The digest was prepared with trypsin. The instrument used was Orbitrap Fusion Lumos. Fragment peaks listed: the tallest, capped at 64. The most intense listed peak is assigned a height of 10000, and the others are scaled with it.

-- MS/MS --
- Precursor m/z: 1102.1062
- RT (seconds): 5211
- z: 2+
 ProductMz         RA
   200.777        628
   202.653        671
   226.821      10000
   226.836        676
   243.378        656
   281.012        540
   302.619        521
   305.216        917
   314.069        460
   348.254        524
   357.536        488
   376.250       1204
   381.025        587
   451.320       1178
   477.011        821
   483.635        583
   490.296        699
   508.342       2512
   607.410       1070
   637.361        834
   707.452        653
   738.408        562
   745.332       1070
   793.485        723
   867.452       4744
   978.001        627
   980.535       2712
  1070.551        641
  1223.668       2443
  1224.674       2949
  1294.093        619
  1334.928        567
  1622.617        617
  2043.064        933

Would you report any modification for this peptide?
Yes, it bears a TMTpro tag on the N-terminus and a TMTpro tag on K15.

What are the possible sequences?
1) [TMTpro]-AGGFTEIPGEFWVGK[TMTpro]	confident

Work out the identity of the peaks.
y1: 451.320
y2: 508.342
y3: 607.410
y4: 793.485
y8: 1223.668
b1: 376.250
b3: 490.296
b4: 637.361
b5: 738.408
b6: 867.452
b7: 980.535
a1: 348.254
cleaved tag: 305.216
y8 M+1: 1224.674